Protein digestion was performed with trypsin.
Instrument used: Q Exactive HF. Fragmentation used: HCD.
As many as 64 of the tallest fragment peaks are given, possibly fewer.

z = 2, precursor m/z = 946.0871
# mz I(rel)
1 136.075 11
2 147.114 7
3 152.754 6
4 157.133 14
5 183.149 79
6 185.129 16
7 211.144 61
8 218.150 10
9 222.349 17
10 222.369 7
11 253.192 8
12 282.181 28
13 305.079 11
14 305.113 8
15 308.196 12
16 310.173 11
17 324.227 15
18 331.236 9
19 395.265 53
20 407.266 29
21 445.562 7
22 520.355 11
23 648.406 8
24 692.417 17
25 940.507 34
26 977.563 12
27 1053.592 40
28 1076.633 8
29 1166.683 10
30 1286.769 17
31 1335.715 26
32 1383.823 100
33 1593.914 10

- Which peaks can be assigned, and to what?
  147.114 = y1, 218.150 = y2, 331.236 = y3, 977.563 = y8, 1076.633 = y9, 1286.769 = y11, 1383.823 = y12, 692.417 = y12 2+, 185.129 = b2, 395.265 = b4, 157.133 = a2, 282.181 = internal-ALP, 308.196 = internal-PIP, 324.227 = internal-LPI, 407.266 = internal-PPIV, 648.406 = internal-PPIVLQ, 136.075 = imm(Y)

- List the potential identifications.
  LALPIPPIVLQYEIIAK
Match probability: 0.90
Competing matches: LAPLIPPIVLQYEIIAK (0.10)
Two adjacent residues could be the other way round.

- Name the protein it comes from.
  phosphoserine transaminase (SMACR_04494, A0A8S9A163), residues 281 to 297.

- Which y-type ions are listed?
  y1, y2, y3, y8, y9, y11 and y12.